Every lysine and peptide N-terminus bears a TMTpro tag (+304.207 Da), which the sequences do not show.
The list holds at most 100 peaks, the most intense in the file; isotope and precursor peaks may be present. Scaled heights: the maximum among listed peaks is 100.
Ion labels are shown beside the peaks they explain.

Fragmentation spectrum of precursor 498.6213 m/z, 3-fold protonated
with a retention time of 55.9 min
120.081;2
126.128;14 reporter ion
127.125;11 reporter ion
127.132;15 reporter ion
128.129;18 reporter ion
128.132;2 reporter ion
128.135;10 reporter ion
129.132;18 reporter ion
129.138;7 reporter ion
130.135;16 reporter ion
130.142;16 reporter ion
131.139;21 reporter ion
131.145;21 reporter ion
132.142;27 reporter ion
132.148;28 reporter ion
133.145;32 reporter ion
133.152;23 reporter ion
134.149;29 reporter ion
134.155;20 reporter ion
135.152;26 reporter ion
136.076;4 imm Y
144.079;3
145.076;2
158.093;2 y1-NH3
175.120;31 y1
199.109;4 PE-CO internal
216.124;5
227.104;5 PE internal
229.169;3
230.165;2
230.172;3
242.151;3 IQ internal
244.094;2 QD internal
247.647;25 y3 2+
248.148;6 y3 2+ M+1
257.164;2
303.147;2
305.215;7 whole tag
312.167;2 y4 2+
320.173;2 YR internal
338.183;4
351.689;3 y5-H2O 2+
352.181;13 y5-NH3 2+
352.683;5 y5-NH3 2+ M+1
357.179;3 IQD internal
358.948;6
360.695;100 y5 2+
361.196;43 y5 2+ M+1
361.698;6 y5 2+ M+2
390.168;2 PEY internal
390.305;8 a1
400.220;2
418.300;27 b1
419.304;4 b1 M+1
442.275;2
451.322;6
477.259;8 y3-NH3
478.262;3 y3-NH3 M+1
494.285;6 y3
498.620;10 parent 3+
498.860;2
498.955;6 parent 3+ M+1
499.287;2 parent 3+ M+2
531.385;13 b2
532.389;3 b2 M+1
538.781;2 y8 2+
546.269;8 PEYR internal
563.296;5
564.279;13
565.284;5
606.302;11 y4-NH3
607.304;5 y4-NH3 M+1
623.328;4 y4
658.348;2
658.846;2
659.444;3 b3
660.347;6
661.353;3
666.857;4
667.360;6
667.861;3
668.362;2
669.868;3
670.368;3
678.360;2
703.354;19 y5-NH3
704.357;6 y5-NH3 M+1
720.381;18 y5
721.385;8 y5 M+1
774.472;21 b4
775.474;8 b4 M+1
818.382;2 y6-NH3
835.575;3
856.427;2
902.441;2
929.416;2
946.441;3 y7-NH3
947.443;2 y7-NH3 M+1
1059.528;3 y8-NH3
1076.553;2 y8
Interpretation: IIQDPEYRR (secure, 99%)
Modifications: only the fixed ones | Chemical formula: C60[13C]7H109N17[15N]2O19 | Matched intensity: 88% | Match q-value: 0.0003 | From protein: Glycogen debranching enzyme (Agl, F8VPN4) | Organism: Mus musculus | Neutral mass: 1492.842 Da | Stretches of unproven order: Y7-R8

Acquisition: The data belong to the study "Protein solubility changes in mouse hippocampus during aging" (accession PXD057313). Organism(s): Mus musculus. Sample details: run type: fraction series; material: hippocampus; fraction: 40. The sample was digested using trypsin. The instrument was Orbitrap Exploris 480, and the fragmentation method was HCD.